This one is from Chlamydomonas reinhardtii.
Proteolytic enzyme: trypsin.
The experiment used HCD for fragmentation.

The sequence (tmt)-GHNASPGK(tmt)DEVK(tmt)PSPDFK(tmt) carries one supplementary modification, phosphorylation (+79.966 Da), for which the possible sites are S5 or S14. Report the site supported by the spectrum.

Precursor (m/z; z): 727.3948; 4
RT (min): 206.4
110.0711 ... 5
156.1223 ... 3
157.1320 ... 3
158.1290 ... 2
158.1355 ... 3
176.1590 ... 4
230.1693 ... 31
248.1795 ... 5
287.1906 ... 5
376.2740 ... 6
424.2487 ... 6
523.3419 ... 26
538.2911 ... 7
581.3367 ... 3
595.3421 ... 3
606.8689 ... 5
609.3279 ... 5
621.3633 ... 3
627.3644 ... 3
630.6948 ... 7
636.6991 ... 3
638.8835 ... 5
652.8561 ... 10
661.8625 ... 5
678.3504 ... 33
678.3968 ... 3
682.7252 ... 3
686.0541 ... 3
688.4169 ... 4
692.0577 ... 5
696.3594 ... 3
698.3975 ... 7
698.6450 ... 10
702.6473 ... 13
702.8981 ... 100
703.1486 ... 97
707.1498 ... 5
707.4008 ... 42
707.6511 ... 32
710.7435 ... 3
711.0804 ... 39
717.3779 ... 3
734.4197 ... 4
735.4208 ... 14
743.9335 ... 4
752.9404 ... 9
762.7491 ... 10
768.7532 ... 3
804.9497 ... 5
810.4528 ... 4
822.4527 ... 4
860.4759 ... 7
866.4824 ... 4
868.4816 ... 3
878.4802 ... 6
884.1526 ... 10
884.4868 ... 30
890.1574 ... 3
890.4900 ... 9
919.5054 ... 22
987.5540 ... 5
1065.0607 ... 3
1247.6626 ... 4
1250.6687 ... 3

The site turns out to be S5: (tmt)-GHNAS(ph)PGK(tmt)DEVK(tmt)PSPDFK(tmt). S5 fits y13 3+ at 711.0804, y9 2+ at 752.9404 and y6 at 919.5054; the alternative, S14, fails to.

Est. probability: 99%
Peak assignments: 376.2740 [y1], 523.3419 [y2], 735.4208 [y4], 822.4527 [y5], 919.5054 [y6], 638.8835 [y7 2+], 688.4169 [y8 2+], 752.9404 [y9 2+], 810.4528 [y10 2+], 711.0804 [y13 3+], 287.1906 [b1], 424.2487 [b2], 538.2911 [b3], 609.3279 [b4], 743.9335 [y9-H2O 2+], 678.3504 [b5-H3PO4], 595.3421 [b8-H3PO4 2+], 652.8561 [b9-H3PO4 2+], 717.3779 [b10-H3PO4 2+], 581.3367 [a4], 702.8981 [p-H3PO4 4+], 627.3644 [int. PGK(tmt)D], 110.0711 [immonium H], 230.1693 [tag ion], 703.1486 [p-H3PO4 4+ 13C]